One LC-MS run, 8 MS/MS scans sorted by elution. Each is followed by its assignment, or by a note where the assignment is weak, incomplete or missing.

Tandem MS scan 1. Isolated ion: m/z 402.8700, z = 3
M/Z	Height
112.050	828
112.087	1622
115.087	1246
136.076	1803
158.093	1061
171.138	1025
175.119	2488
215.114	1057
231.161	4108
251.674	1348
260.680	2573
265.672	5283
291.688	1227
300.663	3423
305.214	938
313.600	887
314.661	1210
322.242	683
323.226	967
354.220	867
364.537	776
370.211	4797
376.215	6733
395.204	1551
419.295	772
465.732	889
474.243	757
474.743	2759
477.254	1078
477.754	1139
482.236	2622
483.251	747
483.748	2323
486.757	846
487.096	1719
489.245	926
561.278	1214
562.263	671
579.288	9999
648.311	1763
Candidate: (+304.21)-RS(+79.97)PSYGR
Confidence in the match: 99%
Runners-up: none found
PTMs: a TMTpro tag on the N-terminus and phosphorylation on S2
Monoisotopic mass: 1205.5879 Da
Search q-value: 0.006
Assigned peaks: 112.087 = Imm-R-17; 136.076 = Imm-Y; 158.093 = y1-17; 175.119 = y1; 215.114 = y2-17; 231.161 = b1^2; 265.672 = b2-98^2; 305.214 = tag ion; 314.661 = b2^2; 370.211 = prec-98^3; 395.204 = y3; 482.236 = y4; 561.278 = y5-18; 562.263 = y5-17; 579.288 = y5; 648.311 = y6-98

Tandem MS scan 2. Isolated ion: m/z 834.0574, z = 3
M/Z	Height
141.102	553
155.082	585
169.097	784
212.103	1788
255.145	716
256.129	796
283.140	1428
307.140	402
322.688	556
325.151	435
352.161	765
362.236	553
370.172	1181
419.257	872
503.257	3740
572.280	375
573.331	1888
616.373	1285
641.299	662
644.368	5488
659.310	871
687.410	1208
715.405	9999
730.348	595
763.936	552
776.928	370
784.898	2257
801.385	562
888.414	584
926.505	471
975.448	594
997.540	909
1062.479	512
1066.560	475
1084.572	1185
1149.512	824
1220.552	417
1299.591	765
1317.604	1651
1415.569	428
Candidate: (+304.21)-GGPGAAPGGASPASSSSAASS(+79.97)PSSGR with an M+1 precursor
Confidence in the match: 90%
Runners-up: (+304.21)-GGPGAAPGGASPASSSSAAS(+79.97)SPSSGR with an M+1 precursor [5%]
The doubt is over which residue is modified.
PTMs: a TMTpro tag on the N-terminus and phosphorylation on S21
Monoisotopic mass: 2498.1359 Da
Assigned peaks for the leading candidate: 141.102 = int AP-28; 155.082 = int GP; 169.097 = int AP; 212.103 = int GPG; 256.129 = int ASP; 283.140 = int GPGA; 362.236 = b1; 370.172 = int PGGAS; 419.257 = b2; 503.257 = y5; 572.280 = y6-98; 573.331 = b4; 616.373 = a5; 644.368 = b5; 659.310 = y7-98; 687.410 = a6; 715.405 = b6; 730.348 = y8-98; 801.385 = y9-98; 888.414 = y10-98; 926.505 = b9; 975.448 = y11-98; 997.540 = b10; 1062.479 = y12-98; 1066.560 = b11-18; 1084.572 = b11; 1149.512 = y13-98; 1220.552 = y14-98; 1317.604 = y15-98; 1415.569 = y15

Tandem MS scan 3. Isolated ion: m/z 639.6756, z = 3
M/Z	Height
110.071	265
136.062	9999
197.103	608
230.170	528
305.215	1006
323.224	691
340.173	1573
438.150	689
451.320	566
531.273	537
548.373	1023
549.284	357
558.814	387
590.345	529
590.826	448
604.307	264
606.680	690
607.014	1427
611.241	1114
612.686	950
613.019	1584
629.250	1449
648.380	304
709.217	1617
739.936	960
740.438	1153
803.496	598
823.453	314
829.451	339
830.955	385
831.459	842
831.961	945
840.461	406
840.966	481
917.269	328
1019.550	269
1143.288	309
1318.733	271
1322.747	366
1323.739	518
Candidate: (+304.21)-EDPGSGVRVS(+79.97)PK(+304.21) with an M+1 precursor
Confidence in the match: 40%
Runners-up: (+304.21)-EDPGS(+79.97)GVRVSPK(+304.21) with an M+1 precursor [10%]
The doubt is over which residue is modified.
Assigned peaks for the leading candidate: 305.215 = tag ion; 451.320 = y1; 531.273 = b2-18; 548.373 = y2; 549.284 = b2; 606.680 = prec-98^3; 607.014 = prec-98^3 isotope

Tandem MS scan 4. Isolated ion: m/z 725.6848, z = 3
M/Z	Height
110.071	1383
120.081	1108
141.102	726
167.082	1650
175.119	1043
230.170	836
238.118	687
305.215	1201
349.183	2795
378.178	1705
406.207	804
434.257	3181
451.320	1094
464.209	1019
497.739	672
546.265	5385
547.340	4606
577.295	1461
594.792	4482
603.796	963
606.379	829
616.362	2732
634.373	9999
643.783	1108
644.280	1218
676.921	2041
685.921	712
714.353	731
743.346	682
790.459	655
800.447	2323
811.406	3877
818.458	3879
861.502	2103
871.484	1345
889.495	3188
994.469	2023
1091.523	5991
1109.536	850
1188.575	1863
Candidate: (+304.21)-ELSPSAPPGGS(+79.97)PHLDSSR
Confidence in the match: 99%
Runners-up: none found
PTMs: a TMTpro tag on the N-terminus and phosphorylation on S11
Monoisotopic mass: 2174.0330 Da
Assigned peaks: 110.071 = Imm-H; 175.119 = y1; 305.215 = tag ion; 349.183 = y3; 406.207 = y7^2; 434.257 = b1; 464.209 = y4; 497.739 = y10-98^2; 546.265 = y11-98^2; 547.340 = b2; 577.295 = y5; 594.792 = y12-98^2; 606.379 = a3; 616.362 = b3-18; 634.373 = b3; 643.783 = y12^2; 644.280 = y12^2 isotope; 714.353 = y6; 790.459 = a5; 800.447 = b5-18; 811.406 = y7; 818.458 = b5; 861.502 = a6; 871.484 = b6-18; 889.495 = b6; 994.469 = y10-98; 1091.523 = y11-98; 1188.575 = y12-98

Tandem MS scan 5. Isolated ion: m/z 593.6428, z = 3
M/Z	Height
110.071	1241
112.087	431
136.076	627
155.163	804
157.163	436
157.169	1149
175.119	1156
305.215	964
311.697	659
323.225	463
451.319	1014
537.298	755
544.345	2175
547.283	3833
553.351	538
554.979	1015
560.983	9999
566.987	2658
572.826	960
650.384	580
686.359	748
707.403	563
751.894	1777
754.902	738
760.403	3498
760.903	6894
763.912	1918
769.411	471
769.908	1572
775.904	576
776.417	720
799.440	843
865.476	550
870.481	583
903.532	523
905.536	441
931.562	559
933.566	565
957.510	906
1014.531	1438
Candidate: (+304.21)-YS(+79.97)LGSALRPSTSR
Confidence in the match: 99%
Runners-up: none found
PTMs: a TMTpro tag on the N-terminus and phosphorylation on S2
Monoisotopic mass: 1777.9049 Da
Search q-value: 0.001
Assigned peaks: 112.087 = Imm-R-17; 136.076 = Imm-Y; 175.119 = y1; 305.215 = tag ion; 537.298 = b2-98; 547.283 = y5; 560.983 = prec-98^3; 572.826 = y11^2; 650.384 = b3-98; 686.359 = y6-17; 707.403 = b4-98; 799.440 = y7-17; 865.476 = b6-98; 870.481 = y8-17; 957.510 = y9-17; 1014.531 = y10-17

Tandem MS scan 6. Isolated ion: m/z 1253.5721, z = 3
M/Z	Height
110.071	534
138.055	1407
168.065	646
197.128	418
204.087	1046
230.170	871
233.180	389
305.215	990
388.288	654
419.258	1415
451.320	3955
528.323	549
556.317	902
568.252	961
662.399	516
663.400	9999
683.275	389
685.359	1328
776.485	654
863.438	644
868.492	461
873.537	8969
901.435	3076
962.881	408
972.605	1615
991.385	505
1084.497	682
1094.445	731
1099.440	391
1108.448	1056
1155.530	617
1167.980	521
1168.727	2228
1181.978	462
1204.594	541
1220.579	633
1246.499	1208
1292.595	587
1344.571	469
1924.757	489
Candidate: (+304.21)-NHETDGGS(+79.97)AHGDDDDDGPHFEPVVPLPDK(+304.21) with an M+1 precursor
Confidence in the match: 98%
Runners-up: none found
PTMs: a TMTpro tag on the N-terminus, phosphorylation on S8 and a TMTpro tag on K29
Monoisotopic mass: 3756.6826 Da
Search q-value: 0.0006
Assigned peaks: 110.071 = Imm-H; 197.128 = int PV; 305.215 = tag ion; 419.258 = b1; 451.320 = y1; 528.323 = a2; 556.317 = b2; 663.400 = y3; 685.359 = b3; 776.485 = y4; 868.492 = y13^2; 873.537 = y5; 901.435 = b5; 962.881 = b16-98^2; 972.605 = y6; 991.385 = b17-98^2; 1084.497 = b8-98; 1108.448 = b19-98^2; 1155.530 = b9-98; 1168.727 = y8; 1181.978 = b20-98^2; 1220.579 = prec-98^3; 1246.499 = b21-98^2; 1292.595 = b10-98; 1344.571 = b23-98^2; 1924.757 = b16-98

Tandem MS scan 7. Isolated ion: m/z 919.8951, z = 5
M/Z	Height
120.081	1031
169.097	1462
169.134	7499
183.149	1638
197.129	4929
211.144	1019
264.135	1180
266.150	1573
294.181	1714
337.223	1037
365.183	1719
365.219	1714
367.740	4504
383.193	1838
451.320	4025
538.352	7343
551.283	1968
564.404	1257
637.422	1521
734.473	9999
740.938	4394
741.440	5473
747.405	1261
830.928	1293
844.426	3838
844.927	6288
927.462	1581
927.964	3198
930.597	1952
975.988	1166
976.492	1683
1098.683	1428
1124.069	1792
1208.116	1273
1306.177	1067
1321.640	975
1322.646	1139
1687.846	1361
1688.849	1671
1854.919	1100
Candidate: (+304.21)-MEYGPRPADTPPAPS(+79.97)PPPTPAPVPVPLPPSTPAPVPVSK(+304.21) with an M+1 precursor
Confidence in the match: 85%
Runners-up: none found
PTMs: a TMTpro tag on the N-terminus, phosphorylation on S15 and a TMTpro tag on K39
Monoisotopic mass: 4593.4244 Da
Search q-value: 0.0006
Assigned peaks: 169.097 = int PA; 169.134 = int PV-28; 183.149 = int PL-28; 197.129 = int PV; 211.144 = int PL; 266.150 = int PPA; 294.181 = int PVP; 365.219 = int PAPV; 367.740 = y4^2; 383.193 = int PPST; 451.320 = y1; 538.352 = y2; 551.283 = int PPSTPA; 637.422 = y3; 734.473 = y4; 740.938 = y12^2; 741.440 = y12^2 isotope; 844.426 = b13^2; 844.927 = b13^2 isotope; 927.462 = b15-98^2; 927.964 = b15-98^2 isotope; 930.597 = y6; 975.988 = b16-98^2; 976.492 = b16-98^2 isotope; 1098.683 = y8; 1687.846 = b13; 1688.849 = b13 isotope

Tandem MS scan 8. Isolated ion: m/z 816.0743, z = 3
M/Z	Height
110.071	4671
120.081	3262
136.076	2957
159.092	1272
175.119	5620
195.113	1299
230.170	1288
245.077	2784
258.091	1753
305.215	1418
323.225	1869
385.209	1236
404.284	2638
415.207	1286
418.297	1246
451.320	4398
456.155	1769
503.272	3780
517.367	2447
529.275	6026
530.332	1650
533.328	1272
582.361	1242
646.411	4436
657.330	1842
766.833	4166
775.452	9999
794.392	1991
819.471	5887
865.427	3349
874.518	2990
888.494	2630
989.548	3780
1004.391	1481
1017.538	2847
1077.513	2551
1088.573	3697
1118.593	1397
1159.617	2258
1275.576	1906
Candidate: (+304.21)-VLEEVDEAAAES(+79.97)PSFLSLR
Confidence in the match: 98%
Runners-up: none found
PTMs: a TMTpro tag on the N-terminus and phosphorylation on S12
Monoisotopic mass: 2445.2001 Da
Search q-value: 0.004
Assigned peaks: 120.081 = Imm-F; 175.119 = y1; 245.077 = int DE; 305.215 = tag ion; 404.284 = b1; 517.367 = b2; 646.411 = b3; 775.452 = b4; 819.471 = y7; 874.518 = b5; 888.494 = y8-98; 989.548 = b6; 1017.538 = y9-98; 1088.573 = y10-98; 1118.593 = b7; 1159.617 = y11-98

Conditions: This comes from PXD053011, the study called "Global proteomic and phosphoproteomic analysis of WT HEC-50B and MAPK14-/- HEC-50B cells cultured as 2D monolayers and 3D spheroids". Sample organism: Homo sapiens. The sample: strain: HEC-50B; material: cells; time: 12 days culture; extract: phosphopeptides (Fe-NTA enrichment); mixed conditions: wild type and MAPK14 knockout, 2D monolayer and 3D spheroid; fraction: 2. enzyme=trypsin. Data were collected with HCD fragmentation on Orbitrap Exploris 480.